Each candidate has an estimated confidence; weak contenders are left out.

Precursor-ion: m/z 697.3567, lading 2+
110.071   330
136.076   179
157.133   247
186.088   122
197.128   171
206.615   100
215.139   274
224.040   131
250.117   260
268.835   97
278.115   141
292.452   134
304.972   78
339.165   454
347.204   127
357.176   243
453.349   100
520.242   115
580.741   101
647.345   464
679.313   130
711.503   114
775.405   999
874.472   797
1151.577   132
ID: ELNYVQSNVTAR - 0.99
Mods: none | Calculated monoisotopic mass: 1392.6997 Da | Precursor mass error: -0.6 ppm | Explained intensity: 69% | Cleavages seen: 6 of 11 | Neutral mass: 1392.699 Da
Peaks accounted for: y3 at 347.204 | y6 at 647.345 | y7 at 775.405 | y8 at 874.472 | y10 at 1151.577 | b3 at 357.176 | b4 at 520.242 | b3-H2O at 339.165 | a2 at 215.139 | internal NY-CO at 250.117 | internal NY at 278.115 | Y immonium at 136.076

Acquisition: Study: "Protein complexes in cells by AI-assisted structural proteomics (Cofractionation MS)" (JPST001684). The sample material stems from Bacillus subtilis subsp. subtilis str. 168. Sample conditions: strain: 168. Digestion protease: trypsin. Data acquired on Q Exactive.